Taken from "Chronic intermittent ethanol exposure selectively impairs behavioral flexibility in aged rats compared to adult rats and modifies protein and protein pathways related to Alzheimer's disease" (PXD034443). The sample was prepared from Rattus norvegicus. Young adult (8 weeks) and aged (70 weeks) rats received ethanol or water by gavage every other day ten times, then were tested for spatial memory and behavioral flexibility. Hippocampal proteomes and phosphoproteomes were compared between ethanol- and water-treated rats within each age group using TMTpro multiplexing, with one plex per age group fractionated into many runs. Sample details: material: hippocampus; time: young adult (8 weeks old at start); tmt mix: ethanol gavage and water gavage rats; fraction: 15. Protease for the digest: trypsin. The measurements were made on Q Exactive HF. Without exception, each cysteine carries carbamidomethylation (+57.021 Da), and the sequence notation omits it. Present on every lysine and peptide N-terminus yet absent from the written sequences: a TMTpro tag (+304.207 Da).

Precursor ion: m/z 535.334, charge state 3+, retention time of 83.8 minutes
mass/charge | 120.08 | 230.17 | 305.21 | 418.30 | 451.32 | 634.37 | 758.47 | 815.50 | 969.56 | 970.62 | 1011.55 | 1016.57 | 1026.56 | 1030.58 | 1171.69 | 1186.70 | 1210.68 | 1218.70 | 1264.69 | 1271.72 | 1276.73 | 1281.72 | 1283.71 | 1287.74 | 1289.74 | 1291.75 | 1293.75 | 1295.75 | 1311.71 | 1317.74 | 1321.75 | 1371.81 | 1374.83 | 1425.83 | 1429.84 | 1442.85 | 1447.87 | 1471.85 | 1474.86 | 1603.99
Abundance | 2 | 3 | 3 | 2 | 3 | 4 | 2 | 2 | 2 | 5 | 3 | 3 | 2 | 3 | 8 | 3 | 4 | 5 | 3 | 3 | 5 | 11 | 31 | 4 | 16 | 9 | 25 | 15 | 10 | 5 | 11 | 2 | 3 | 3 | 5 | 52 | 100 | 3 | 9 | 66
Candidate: no peptide assigned
Measured neutral mass: 1602.980 Da